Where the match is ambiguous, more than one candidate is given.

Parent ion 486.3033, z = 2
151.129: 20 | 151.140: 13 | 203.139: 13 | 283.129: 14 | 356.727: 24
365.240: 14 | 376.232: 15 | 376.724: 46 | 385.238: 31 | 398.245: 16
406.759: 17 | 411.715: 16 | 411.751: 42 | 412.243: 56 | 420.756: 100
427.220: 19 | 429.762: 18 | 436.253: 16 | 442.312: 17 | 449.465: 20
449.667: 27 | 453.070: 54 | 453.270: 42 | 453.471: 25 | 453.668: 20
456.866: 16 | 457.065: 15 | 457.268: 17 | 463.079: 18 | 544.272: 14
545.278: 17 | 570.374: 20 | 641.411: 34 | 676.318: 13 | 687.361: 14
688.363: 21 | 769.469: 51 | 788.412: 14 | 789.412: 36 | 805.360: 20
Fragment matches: y2 +AL (203.139); b5 (570.374); b6 +A (641.411); b7 +Q (769.469); b7^2+ (385.238); b8^2+ +A (420.756); b7-18^2+ (376.232); b7-17^2+ (376.724); b8-18^2+ (411.751); b8-17^2+ (412.243)
Putative IDs:
1) KRITAAQAL 60%
2) KRLTAAQAL 35%
Leucine and isoleucine cannot be told apart here.

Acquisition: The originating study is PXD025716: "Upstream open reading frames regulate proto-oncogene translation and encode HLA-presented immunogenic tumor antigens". Source species: Homo sapiens. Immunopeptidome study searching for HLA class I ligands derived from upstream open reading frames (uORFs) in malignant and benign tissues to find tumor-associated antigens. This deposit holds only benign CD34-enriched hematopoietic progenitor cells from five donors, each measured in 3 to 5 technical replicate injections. Undigested sample; no protease applied. Fragmented by CID.